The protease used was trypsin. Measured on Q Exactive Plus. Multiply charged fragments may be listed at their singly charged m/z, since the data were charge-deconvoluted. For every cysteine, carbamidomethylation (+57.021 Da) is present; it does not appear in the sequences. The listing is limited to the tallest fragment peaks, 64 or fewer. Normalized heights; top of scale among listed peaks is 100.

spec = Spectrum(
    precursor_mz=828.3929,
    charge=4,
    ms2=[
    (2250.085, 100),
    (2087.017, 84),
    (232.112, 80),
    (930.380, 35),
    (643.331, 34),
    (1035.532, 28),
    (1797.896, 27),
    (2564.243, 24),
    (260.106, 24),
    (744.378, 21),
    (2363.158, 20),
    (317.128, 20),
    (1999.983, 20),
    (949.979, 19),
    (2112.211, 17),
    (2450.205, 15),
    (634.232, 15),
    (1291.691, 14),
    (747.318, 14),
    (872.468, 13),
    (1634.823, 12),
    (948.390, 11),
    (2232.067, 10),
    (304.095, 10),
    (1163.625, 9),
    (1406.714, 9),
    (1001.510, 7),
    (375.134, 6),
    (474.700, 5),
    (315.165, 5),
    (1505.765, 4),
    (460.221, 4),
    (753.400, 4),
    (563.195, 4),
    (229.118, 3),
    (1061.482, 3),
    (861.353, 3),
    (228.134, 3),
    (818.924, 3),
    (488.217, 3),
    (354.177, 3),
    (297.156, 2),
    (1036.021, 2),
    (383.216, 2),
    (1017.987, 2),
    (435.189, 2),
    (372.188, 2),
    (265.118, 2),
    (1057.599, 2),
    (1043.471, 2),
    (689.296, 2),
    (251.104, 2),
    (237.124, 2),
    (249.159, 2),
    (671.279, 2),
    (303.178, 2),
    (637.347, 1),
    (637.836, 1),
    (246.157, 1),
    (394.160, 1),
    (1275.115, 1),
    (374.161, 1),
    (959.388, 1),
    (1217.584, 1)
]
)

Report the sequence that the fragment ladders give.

Neutral precursor mass: 3309.542 Da, from m/z 828.3929 at charge 4+.

y ions, from the C-terminus, starting at water plus a proton (19.018):
y2 246.157: +227.139 = a gap, perhaps A + R, or L/I + N, or Q + V
y3 383.216: +137.059 = H
y5 643.331: +260.115 = a gap, perhaps L/I + M(+15.99), or P + Y
y6 744.378: +101.047 = T
y7 872.468: +128.090 = K
y8 1035.532: +163.064 = Y
y9 1163.625: +128.093 = K
y10 1291.691: +128.066 = Q
y11 1406.714: +115.023 = D
y12 1505.765: +99.051 = V
y13 1634.823: +129.058 = E
y14 1797.896: +163.073 = Y
y16 1999.983: +202.087 = a gap, perhaps A + M, or T + T
y17 2087.017: +87.034 = S
y18 2250.085: +163.068 = Y
y19 2363.158: +113.073 = L/I
y20 2450.205: +87.047 = S
y21 2564.243: +114.038 = N
Last y -> MH+ (whole peptide): 746.31 = a gap of unknown composition

Reading from the N-terminal end, the b series starts at a proton (1.007):
b2 260.106: +259.099 = a gap, perhaps C(+57.02) + V, or M + Q
b3 317.128: +57.022 = G
b5 563.195: +246.067 = a gap, perhaps D + M
b6 634.232: +71.037 = A
b7 747.318: +113.086 = L/I
b8 861.353: +114.035 = N
b9 948.390: +87.037 = S
b10 1061.482: +113.092 = L/I

Result: <gap 259.099>G<gap 246.067>ALNSLYS<gap 202.087>YEVDQKYKT<gap 260.115>H<gap 227.139>, incomplete where a mass is shown. L = Leu or Ile.

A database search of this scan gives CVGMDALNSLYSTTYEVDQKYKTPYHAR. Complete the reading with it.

C[Carbamidomethyl]V weighs 259.099, for the gap of 259.099.
MD weighs 246.067, for the gap of 246.067.
TT weighs 202.095, for the gap of 202.087.
PY weighs 260.116, for the gap of 260.115.
AR weighs 227.138, for the gap of 227.139.
Peptide mass: 3309.543 Da (calculated).

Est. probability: 0.99
Peak identities:
228.134: int LN
229.118: int EV
232.112: a2
237.124: int TY-28
246.157: y2
251.104: int YS
260.106: b2
265.118: int TY
297.156: int LNS-18
304.095: int GMD
315.165: int LNS
317.128: b3
372.188: int DQK
375.134: int GMDA
383.216: y3
394.160: int TYE
563.195: b5
634.232: b6
637.347: y10-18^2
637.836: y10-17^2
643.331: y5
744.378: y6
747.318: b7
753.400: y12^2
861.353: b8
872.468: y7
930.380: b9-18
948.390: b9
949.979: y15^2
1035.532: y8
1043.471: b10-18
1061.482: b10
1163.625: y9
1291.691: y10
1406.714: y11
1505.765: y12
1634.823: y13
1797.896: y14
1999.983: y16
2087.017: y17
2232.067: y18-18
2250.085: y18
2363.158: y19
2450.205: y20
2564.243: y21